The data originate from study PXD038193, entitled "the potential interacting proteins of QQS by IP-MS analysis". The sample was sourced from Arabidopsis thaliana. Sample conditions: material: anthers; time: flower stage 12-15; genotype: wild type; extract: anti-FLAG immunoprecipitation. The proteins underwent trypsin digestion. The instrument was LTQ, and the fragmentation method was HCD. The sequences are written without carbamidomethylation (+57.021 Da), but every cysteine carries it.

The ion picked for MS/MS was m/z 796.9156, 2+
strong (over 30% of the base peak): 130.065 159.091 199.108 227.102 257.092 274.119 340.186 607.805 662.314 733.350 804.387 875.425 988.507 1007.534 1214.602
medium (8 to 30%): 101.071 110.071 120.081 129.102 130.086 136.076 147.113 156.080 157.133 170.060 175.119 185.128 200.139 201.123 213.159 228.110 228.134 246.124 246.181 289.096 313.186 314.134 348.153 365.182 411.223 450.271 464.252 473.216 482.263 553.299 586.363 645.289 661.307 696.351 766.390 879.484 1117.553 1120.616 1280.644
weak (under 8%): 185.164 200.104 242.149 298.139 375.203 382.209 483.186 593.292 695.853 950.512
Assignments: 147.113 y1 +K, 246.181 y2 +V, 450.271 y4 +GF, 766.390 y7 +CGV, 950.512 y9 +AI, 1007.534 y10 +G, 1120.616 y11 +L, 1280.644 y12 +C, 185.128 b2 +IA, 313.186 b3 +Q, 473.216 b4 +C, 129.102 y1-H2O, 130.086 y1-NH3, 696.351 b7-H2O, 157.133 a2, 101.071 imm. Q, 120.081 imm. F
Candidate: IAQCLGAICGVGFVK [0.99]
Mods: only the fixed ones
Formula: C70H117N19O19S2
Theoretical neutral mass: 1591.8215 Da
Precursor mass error: -3.0 ppm
Cleavages seen: 9 of 14
Observed mass: 1591.817 Da
Peptide ends: one end was not made by the enzyme
Order not fixed by the main ion series: I1-A2, A7-I8, C9-V11, G12-F13